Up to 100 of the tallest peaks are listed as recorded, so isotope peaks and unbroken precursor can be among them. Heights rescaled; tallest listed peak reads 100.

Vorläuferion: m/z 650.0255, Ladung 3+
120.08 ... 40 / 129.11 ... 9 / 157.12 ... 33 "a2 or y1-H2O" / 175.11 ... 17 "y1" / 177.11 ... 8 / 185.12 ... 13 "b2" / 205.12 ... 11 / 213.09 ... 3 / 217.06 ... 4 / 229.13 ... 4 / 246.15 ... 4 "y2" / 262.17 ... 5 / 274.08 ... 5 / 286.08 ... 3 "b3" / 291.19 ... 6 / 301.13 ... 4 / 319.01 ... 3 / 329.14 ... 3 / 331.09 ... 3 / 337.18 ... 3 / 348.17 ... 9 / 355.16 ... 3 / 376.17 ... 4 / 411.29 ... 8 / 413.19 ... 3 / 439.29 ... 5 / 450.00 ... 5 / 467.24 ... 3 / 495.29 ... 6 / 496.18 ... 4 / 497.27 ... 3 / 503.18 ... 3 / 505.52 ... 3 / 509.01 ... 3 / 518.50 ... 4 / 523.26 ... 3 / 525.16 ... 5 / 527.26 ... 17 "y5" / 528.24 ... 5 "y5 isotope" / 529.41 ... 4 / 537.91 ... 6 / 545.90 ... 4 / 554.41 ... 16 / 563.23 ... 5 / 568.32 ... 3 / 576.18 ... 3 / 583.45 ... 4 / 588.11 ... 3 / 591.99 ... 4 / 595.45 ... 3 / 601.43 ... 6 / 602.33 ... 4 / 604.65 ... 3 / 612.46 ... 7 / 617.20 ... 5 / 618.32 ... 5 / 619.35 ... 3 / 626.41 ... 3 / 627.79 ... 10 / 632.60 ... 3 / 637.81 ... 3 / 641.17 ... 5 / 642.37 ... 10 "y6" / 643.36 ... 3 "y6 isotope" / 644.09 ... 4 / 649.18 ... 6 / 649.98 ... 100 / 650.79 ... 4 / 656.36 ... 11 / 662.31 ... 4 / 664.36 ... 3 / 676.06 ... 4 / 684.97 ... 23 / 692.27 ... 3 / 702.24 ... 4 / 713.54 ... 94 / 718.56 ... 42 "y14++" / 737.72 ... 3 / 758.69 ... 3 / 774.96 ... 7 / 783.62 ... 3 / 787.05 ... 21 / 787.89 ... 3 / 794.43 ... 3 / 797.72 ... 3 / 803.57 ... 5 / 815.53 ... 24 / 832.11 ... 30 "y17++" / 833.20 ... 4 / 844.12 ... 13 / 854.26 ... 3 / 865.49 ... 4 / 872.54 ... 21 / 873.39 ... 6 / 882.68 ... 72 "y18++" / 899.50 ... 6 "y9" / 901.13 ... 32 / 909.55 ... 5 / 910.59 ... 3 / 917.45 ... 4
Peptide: AITGGIPRPADGTVDAPLAR (very high, 99%)
Mods: none
Formula: C84H142N26O27
Mass error: +0.5 ppm
Neutral mass: 1947.055 Da

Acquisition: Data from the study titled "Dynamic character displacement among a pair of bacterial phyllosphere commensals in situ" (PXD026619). Organisms in this study: Rhizobium sp. Leaf68 and Sphingomonas sp. Leaf257. Digestion enzyme: trypsin. For these measurements the instrument was Orbitrap Fusion and fragmentation was done by HCD. Fragments were measured at unit resolution, so match them within 0.5 m/z.